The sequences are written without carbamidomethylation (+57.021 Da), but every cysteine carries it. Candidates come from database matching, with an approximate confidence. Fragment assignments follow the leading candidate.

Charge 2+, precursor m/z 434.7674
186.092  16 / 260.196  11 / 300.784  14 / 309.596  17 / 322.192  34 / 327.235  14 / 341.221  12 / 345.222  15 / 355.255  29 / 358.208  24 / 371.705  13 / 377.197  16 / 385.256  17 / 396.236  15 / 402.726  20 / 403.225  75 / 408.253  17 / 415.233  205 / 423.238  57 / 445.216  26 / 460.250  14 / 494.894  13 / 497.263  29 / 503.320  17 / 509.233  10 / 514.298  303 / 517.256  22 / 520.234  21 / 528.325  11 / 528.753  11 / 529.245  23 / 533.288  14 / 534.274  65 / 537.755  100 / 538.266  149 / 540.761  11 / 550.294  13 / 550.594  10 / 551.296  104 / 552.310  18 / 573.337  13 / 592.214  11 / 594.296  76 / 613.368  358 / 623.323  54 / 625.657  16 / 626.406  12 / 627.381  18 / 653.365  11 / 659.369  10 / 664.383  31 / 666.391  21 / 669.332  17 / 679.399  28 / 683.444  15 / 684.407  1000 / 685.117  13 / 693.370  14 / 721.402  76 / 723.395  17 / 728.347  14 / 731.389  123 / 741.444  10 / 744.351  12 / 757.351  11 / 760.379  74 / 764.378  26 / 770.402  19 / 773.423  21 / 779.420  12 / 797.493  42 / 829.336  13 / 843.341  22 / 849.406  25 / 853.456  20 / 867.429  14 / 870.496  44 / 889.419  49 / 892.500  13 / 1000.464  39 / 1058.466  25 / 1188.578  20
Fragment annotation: 358.208 y3; 415.233 y4; 514.298 y5; 613.368 y6; 684.407 y7; 797.493 y8; 497.263 y5-NH3
Candidate: ALAVVGPNK
ID confidence: high
Modifications: none; Formula: C39H69N11O11; Mass error: +2.8 ppm; Order taken from the database: P7-K9

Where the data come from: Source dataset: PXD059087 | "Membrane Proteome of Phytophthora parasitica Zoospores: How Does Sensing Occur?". The sample derives from Phytophthora nicotianae. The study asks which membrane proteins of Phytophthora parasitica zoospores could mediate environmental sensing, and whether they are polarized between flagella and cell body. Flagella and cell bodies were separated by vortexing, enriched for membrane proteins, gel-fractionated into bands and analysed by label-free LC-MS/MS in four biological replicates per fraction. Sample details: material: zoospore flagella membrane fraction; time: zoospore stage; medium: V8 liquid medium, then 2% water agar for 7 days, zoospores released in water; extract: membrane-enriched (Mem-PER), SDS-PAGE gel band in-gel tryptic digest. The sample was digested using trypsin. The instrument was timsTOF Pro.